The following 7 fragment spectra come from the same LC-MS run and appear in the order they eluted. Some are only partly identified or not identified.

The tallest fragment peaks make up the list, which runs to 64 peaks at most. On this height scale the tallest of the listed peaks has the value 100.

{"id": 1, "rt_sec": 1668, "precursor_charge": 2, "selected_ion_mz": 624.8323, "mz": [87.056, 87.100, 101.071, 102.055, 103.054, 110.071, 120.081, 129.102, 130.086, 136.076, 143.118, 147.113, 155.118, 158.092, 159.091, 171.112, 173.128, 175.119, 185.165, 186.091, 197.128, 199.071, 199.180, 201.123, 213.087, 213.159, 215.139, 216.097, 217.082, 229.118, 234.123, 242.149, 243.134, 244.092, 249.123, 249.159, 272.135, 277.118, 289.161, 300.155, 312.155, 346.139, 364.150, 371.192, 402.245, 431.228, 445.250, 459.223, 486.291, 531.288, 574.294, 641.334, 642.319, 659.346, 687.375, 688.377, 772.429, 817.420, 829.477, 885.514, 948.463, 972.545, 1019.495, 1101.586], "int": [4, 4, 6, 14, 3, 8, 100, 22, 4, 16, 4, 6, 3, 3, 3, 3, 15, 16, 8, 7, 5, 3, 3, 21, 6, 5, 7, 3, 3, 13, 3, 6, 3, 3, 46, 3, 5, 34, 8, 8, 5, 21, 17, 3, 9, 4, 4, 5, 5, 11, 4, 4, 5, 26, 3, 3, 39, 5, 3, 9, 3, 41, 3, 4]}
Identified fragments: nothing assigned
Peptide call: unassigned
Observed mass: 1247.650 Da

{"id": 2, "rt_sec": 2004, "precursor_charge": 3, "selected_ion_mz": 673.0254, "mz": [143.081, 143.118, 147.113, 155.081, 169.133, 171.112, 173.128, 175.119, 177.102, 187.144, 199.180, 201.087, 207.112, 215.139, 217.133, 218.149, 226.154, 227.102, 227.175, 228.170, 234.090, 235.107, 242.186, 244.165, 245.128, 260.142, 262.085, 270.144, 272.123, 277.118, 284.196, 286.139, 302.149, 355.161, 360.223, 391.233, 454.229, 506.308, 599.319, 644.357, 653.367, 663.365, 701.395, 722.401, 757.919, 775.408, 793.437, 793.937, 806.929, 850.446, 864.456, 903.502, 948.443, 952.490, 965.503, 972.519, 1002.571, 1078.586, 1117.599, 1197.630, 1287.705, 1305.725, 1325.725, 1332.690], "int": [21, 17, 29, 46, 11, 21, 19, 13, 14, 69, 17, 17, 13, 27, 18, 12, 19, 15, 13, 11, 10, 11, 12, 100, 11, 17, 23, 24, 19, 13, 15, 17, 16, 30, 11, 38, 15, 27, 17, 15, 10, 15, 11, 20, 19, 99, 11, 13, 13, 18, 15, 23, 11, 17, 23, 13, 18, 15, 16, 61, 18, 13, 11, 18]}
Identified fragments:
y7: 775.41
b2: 155.08
y4: 506.31
y8: 903.50
y14^2: 722.40
internal EAA: 272.12
y15^2: 757.92
y12: 1287.71
y9: 1002.57
internal GLD: 286.14
y10: 1117.60
b3: 302.15
y12^2: 644.36
internal PGDIA: 454.23
y16^2 M+1: 793.94
y1: 175.12
y16^2: 793.44
Peptide call: GPFEAAGVGLDVKPGDIAFR picked at isotope +1
Reliability: 0.99
Formula: C92H142N24O27
Backbone bonds with an ion: 12 of 19
Protein: 2,3-bisphosphoglycerate-independent phosphoglycerate mutase 1 (apgM1, O27628)
Observed mass: 2016.054 Da (M+1 peak)

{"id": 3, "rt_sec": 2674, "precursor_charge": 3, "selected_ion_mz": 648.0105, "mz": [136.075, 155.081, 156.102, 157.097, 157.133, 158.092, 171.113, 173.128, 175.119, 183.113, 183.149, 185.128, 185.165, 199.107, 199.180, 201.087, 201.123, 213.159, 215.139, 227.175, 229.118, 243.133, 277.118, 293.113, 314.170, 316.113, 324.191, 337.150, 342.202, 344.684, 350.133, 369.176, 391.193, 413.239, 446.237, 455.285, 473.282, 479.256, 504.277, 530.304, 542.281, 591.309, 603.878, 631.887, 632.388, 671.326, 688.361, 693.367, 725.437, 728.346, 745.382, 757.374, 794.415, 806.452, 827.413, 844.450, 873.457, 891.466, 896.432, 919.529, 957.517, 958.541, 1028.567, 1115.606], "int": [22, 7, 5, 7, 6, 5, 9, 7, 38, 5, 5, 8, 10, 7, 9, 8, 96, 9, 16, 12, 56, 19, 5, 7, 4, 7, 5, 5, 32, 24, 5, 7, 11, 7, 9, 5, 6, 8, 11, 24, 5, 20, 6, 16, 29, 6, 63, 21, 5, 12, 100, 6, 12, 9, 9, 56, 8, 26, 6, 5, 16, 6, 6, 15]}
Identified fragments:
y1: 175.12
b3: 342.20
y9: 891.47
y6: 530.30
imm Y: 136.08
y7: 693.37
b2: 243.13
a2: 215.14
y8: 794.42
y9^2: 446.24
y9-H2O: 873.46
y5: 473.28
internal YEG: 350.13
b3-H2O: 324.19
b4: 455.29
y1-NH3: 158.09
Peptide call: ELVIVYEGFPTYGGLAGR picked at isotope +1
Reliability: 0.99
Formula: C91H137N21O26
Backbone bonds with an ion: 9 of 17
Protein: Tyrosine phenol-lyase (Beta-tyrosinase) (COPRO5265_1547, B5Y6C5)
Observed mass: 1941.010 Da (M+1 peak)

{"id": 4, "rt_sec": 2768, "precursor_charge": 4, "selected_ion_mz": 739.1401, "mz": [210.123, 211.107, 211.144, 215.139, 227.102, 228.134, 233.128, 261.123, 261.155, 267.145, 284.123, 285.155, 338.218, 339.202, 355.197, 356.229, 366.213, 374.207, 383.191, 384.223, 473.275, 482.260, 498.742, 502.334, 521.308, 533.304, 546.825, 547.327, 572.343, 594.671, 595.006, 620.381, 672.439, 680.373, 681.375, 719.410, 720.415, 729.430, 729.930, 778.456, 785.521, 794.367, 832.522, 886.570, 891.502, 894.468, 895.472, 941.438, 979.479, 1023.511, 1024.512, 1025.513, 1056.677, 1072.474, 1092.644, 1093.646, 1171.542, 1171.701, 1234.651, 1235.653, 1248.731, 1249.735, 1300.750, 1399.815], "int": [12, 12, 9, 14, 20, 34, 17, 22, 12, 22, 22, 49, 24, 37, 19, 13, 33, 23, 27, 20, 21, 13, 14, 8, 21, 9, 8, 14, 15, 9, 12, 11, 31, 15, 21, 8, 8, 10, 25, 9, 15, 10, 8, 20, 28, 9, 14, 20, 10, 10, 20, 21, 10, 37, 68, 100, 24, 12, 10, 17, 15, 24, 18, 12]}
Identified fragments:
internal GLN: 285.16
b9: 1072.47
y6: 672.44
y17^2: 891.50
internal VPEG: 383.19
b10: 1171.54
internal PEG: 284.12
b8: 941.44
y8: 886.57
y12: 1300.75
y7: 785.52
a2: 215.14
internal NLK: 356.23
internal PEGVV: 482.26
y11: 1171.70
y17^3 M+1: 595.01
y13: 1399.82
y10: 1056.68
b7: 794.37
y15^2: 778.46
y17^3: 594.67
y4: 502.33
Peptide call: LEGLDHEFMVPEGVVEDGLTIGLNLKK picked at isotope +1
Reliability: 0.99
Formula: C132H214N32O42S
Backbone bonds with an ion: 13 of 26
Protein: DNA-directed RNA polymerase subunit alpha (COPRO5265_0985, B5Y960)
Observed mass: 2952.531 Da (M+1 peak)

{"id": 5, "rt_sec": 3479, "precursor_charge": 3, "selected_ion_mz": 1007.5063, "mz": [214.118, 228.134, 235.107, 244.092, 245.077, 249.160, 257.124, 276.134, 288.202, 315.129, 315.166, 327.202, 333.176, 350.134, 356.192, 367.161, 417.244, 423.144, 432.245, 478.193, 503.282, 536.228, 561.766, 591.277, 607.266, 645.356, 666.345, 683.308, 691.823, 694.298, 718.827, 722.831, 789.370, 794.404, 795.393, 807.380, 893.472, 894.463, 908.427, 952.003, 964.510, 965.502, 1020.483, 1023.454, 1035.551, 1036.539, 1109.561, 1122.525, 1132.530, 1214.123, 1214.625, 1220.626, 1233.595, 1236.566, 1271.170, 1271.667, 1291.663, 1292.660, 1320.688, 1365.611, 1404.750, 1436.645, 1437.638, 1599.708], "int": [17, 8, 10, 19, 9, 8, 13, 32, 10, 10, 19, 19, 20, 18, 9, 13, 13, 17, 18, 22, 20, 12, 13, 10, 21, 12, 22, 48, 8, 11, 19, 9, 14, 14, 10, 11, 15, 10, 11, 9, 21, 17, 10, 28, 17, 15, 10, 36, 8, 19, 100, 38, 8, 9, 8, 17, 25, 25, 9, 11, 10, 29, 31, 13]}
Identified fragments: nothing assigned
Peptide call: unidentified
Observed mass: 3019.497 Da

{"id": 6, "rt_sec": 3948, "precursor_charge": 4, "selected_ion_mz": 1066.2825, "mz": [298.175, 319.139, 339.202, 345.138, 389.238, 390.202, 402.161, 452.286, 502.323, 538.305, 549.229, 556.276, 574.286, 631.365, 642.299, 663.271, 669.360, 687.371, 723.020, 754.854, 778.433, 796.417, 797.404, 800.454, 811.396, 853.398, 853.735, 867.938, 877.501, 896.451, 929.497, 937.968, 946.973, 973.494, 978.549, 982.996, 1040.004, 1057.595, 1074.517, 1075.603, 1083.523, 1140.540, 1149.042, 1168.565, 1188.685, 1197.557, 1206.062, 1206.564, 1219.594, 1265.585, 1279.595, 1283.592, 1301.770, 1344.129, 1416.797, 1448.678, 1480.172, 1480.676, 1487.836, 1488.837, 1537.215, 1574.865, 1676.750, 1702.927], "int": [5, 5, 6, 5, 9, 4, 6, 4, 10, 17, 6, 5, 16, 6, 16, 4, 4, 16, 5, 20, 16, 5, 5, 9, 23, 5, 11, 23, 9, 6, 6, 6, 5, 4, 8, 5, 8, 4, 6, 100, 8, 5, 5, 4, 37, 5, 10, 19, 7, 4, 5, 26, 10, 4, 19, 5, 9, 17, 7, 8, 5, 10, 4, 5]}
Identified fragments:
y9: 1075.60
y10: 1188.69
b11: 1283.59
b15^2: 811.40
b16^2: 867.94
b14^2: 754.85
y12: 1416.80
b23^2 M+1: 1206.56
b29^2 M+1: 1480.68
y9^2: 538.31
b11^2: 642.30
internal PTVFEI: 687.37
internal PTVFE: 574.29
y6: 778.43
b24^3 M+1: 853.74
y14: 1574.87
b23^2: 1206.06
y11: 1301.77
y4: 502.32
y7: 877.50
y3: 389.24
b29^2: 1480.17
b21^2: 1083.52
y13 M+1: 1488.84
y8: 978.55
b20^2: 1040.00
b11-CH4SO: 1219.59
y13: 1487.84
y5: 631.37
internal PGAL: 339.20
b21-H2O^2: 1074.52
b17^2: 896.45
b18-H2O^2: 937.97
b22^2: 1149.04
b18^2: 946.97
internal PTV: 298.18
b24^2: 1279.60
y16: 1702.93
b24^3: 853.40
internal GTAD: 345.14
b23-NH3^2: 1197.56
internal NFG: 319.14
internal PGALL: 452.29
b11-H2O: 1265.59
b10: 1168.57
b19-H2O^2: 973.49
internal FEI: 390.20
y9-H2O: 1057.60
Peptide call: VGIDKM[Oxidation]EEHLDPGALLGTADSMNFGASADILPTVFEILEK picked at isotope +2
Reliability: 0.80
Runners-up: VGIDKM[Oxidation]EEHLDPGALLGTADSMN[Deamidated]FGASADILPTVFEILEK picked at isotope +1 0.15
A deamidated peptide is hard to tell from a heavier isotope of the unmodified one.
Protein: 5,10-methenyltetrahydromethanopterin hydrogenase (hmd, O27211)
Observed mass: 4261.101 Da (M+2 peak)

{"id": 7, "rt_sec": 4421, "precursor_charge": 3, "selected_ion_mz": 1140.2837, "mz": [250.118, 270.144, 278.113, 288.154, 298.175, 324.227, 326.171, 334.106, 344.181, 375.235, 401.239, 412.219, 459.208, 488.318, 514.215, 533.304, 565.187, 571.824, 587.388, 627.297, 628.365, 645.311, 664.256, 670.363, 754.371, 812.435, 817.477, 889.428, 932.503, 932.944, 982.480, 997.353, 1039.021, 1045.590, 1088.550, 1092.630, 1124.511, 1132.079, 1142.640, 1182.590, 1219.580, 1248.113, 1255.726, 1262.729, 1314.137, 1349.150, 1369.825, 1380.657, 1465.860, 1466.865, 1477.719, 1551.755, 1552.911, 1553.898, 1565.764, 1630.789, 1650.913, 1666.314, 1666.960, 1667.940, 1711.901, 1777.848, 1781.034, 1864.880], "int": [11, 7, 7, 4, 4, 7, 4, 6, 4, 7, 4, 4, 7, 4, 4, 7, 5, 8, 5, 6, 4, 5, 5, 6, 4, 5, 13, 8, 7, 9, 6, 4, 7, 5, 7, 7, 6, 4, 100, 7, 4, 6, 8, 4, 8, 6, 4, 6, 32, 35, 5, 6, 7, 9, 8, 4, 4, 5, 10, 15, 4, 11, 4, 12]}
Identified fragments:
y10: 1142.64
y13 M+1: 1466.87
y13: 1465.86
y7: 817.48
y11: 1255.73
y10^2: 571.82
y8: 932.50
internal PLI: 324.23
y3: 375.24
b4: 459.21
internal SVT-H2O: 270.14
b10: 1124.51
b6-H2O: 627.30
b6: 645.31
y5: 587.39
y9: 1045.59
internal SPL: 298.18
internal SVT: 288.15
y11^2: 628.37
y4: 488.32
b3: 344.18
b11-H2O: 1219.58
internal LSSI: 401.24
b3-H2O: 326.17
Peptide call: TEIDSVTSQYLSSILIN[Deamidated]SPLIPLDTEVIVTR picked at isotope +1
Reliability: 0.65
Runners-up: TEIDSVTSQYLSSILINSPLIPLDTEVIVTR picked at isotope +2 0.20
A deamidated peptide is hard to tell from a heavier isotope of the unmodified one.
Protein: 3-phosphoshikimate 1-carboxyvinyltransferase (aroA, A3DK03)
Observed mass: 3417.829 Da (M+1 peak)

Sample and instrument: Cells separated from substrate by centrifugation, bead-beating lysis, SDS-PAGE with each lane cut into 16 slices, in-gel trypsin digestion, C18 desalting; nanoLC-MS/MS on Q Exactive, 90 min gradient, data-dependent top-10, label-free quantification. Conditions of this sample: organism: SEM1b microbial consortium (Ruminiclostridium thermocellum, Coprothermobacter proteolyticus, Methanothermobacter thermautotrophicus and others); material: cells from culture; medium: spruce cellulose medium; time: 18 h. The proteins were cleaved with trypsin. MS instrument: Q Exactive | fragmentation: HCD.